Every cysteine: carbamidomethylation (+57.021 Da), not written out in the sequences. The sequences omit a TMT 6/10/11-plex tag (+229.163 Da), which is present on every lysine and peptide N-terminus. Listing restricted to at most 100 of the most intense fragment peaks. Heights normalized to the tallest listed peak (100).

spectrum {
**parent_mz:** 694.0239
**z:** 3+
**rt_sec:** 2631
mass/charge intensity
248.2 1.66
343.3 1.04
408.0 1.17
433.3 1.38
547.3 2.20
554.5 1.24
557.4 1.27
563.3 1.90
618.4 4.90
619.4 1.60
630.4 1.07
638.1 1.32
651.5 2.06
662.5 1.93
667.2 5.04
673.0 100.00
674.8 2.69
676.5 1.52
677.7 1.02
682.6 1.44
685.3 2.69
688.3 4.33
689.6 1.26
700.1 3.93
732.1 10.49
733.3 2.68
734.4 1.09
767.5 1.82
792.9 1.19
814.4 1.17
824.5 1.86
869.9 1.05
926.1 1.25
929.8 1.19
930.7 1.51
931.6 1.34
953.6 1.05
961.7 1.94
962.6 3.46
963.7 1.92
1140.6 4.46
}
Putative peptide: LGREEPAMSM(+15.99)DANGK - likely, 70%; else LGREEPAM(+15.99)SMDANGK - long shot, 30%
Species: Homo sapiens
Explained peaks for the first candidate: 547.3 y3; 618.4 y4; 685.3 b4; 674.8 b10++; 732.1 b11++; 667.2 b4-H2O; 688.3 precursor-H2O+++; 619.4 y4 M+1

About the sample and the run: The sample analysed here came from Homo sapiens. Experimental condition: fraction: 18. Proteolytic enzyme: trypsin. The spectra come from Orbitrap Fusion Lumos, and fragmentation was by CID. Low-resolution MS/MS; allow 0.5 m/z on fragment masses.